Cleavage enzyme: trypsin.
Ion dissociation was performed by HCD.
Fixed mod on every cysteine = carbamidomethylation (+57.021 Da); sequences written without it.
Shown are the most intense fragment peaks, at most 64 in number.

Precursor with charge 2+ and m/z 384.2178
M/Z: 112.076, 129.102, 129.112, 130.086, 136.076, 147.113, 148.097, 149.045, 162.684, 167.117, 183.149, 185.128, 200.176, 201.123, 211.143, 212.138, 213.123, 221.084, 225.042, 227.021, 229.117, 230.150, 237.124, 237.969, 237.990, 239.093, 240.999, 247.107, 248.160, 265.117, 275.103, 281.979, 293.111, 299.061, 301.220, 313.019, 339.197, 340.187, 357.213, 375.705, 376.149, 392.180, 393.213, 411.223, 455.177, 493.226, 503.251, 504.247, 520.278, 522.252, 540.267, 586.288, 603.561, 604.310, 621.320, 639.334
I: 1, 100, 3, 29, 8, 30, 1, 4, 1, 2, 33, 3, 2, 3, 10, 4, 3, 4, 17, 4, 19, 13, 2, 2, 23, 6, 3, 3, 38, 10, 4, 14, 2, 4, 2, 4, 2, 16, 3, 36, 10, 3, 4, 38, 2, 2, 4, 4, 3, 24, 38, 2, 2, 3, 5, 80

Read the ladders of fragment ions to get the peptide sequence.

The 2+ precursor ion, m/z 384.2178, has neutral mass 766.421 Da.

Beginning at water plus a proton (19.018), read the y ions from the C-terminus:
y1 147.113: +128.095 = K
y2 248.160: +101.047 = T
y3 411.223: +163.063 = Y
y4 540.267: +129.044 = E
y5 639.334: +99.067 = V
Subtracting the last y ion from MH+: 128.09 = K

From a start of one proton (1.007), the b ions read from the N-terminal end:
b? 357.213: +356.206 = an unresolved gap
b? 520.278: +163.065 = Y
b? 621.320: +101.042 = T
Taking water and the last b ion from MH+ leaves 128.10 = K

The matched sequence, KVEYTK, has a theoretical mass of 766.423 Da.

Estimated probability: 99%
Assigned peaks:
147.11,y1
248.16,y2
411.22,y3
540.27,y4
639.33,y5
357.21,b3
520.28,b4
621.32,b5
129.10,y1-H2O
130.09,y1-NH3
230.15,y2-H2O
393.21,y3-H2O
522.25,y4-H2O
211.14,b2-NH3
340.19,b3-NH3
503.25,b4-NH3
200.18,a2
375.71,parent-NH3 2+
201.12,VE-CO internal
229.12,VE internal
237.12,YT-CO internal
247.11,YT-H2O internal
265.12,YT internal
275.10,EY-H2O internal
293.11,EY internal
392.18,VEY internal
493.23,VEYT internal
136.08,immonium Y